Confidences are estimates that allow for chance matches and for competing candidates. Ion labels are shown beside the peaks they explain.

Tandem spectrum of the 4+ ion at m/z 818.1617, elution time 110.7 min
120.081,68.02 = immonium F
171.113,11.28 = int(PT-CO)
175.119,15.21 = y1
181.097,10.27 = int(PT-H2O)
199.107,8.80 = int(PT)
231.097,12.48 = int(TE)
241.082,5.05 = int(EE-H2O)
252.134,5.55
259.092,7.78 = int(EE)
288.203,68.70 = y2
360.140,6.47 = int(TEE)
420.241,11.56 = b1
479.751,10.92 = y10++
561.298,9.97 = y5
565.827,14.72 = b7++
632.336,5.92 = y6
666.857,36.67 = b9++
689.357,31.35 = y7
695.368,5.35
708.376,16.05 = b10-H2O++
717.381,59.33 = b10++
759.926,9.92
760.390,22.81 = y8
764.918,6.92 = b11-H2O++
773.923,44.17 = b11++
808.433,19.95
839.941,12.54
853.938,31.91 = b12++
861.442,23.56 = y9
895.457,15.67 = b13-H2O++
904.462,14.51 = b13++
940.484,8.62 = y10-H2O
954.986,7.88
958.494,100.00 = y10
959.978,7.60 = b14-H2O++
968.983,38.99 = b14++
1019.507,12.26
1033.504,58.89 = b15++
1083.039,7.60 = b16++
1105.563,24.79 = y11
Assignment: (+304.21)-DLLNRVDSDTLC(+57.02)TEEVFPTAGAGTDLR
Probability correct: 99%
Calculated mass: 3268.6206 Da; Intensity explained: 92%; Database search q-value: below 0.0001; Protein's organism: Homo sapiens; Observed mass: 3268.618 Da; Residues the ladder does not order: L2-D7, S8-D9, G23-D25

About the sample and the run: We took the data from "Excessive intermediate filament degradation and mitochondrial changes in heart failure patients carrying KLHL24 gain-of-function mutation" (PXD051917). The biological material was derived from Homo sapiens. The study asks how a gain-of-function mutation in the ubiquitin ligase adaptor KLHL24 causes heart failure. It compares patient-derived induced pluripotent stem cell cardiomyocytes carrying the mutation with gene-repaired isogenic controls by TMT proteomics, and patient left ventricle tissue with control tissue by label-free proteomics. Cardiomyocytes were lysed in SDS, reduced, alkylated, digested with trypsin, labelled with TMTpro, pooled and split into 20 high-pH fractions. FFPE heart tissue was digested label-free. Both were run on nanoLC C18 with Orbitrap Exploris 480 DDA. Proteins were digested with trypsin. Instrument and fragmentation method: Orbitrap Exploris 480, HCD.